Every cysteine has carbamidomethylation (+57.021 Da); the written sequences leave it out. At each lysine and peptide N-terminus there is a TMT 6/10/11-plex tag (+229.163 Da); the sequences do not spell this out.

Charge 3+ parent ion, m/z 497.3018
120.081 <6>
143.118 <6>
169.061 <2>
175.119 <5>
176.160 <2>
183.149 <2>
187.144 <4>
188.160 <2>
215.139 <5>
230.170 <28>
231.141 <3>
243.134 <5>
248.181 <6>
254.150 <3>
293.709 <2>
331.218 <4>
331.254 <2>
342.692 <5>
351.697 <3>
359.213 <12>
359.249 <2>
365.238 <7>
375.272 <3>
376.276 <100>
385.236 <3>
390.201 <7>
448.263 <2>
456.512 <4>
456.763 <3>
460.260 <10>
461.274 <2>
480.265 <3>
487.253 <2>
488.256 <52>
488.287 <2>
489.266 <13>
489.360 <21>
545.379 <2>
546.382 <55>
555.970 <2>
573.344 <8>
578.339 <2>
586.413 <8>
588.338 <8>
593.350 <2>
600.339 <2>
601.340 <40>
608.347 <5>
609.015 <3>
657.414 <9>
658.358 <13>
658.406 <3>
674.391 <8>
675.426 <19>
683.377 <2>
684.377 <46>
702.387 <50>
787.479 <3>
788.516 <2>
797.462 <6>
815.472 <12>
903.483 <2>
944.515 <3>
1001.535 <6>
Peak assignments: {"376.276": "y1 +K", "489.360": "y2 +I", "546.382": "y3 +G", "675.426": "y4 +E", "788.516": "y5 +L", "359.213": "b1 +E", "488.256": "b2 +E", "601.340": "b3 +L", "702.387": "b4 +T", "815.472": "b5 +L", "944.515": "b6 +E", "1001.535": "b7 +G", "359.249": "y1-NH3", "657.414": "y4-H2O", "684.377": "b4-H2O", "797.462": "b5-H2O", "331.218": "a1", "460.260": "a2", "573.344": "a3", "674.391": "a4", "787.479": "a5", "187.144": "int. LT-CO", "215.139": "int. LT", "243.134": "int. EL", "230.170": "tag ion"}
Candidate: EELTLEGIK
Assignment confidence: 0.99
Alternatives: nothing close
Share of listed intensity explained: 77%; Backbone bonds with an ion: 8 of 8; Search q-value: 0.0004; Protein: Eukaryotic initiation factor 4A-II (EIF4A2, Q14240); Residues whose order the peaks leave open: none

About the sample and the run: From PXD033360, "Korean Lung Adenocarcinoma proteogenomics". The sample derives from Homo sapiens. Conditions of this sample: material: lung tissue; clinical group: never-smoker lung adenocarcinoma without EGFR or ALK alteration; extract: tryptic peptides, high-pH reversed-phase fraction, global proteome; fraction: 8. Enzyme: trypsin. Instrument: Q Exactive, HCD.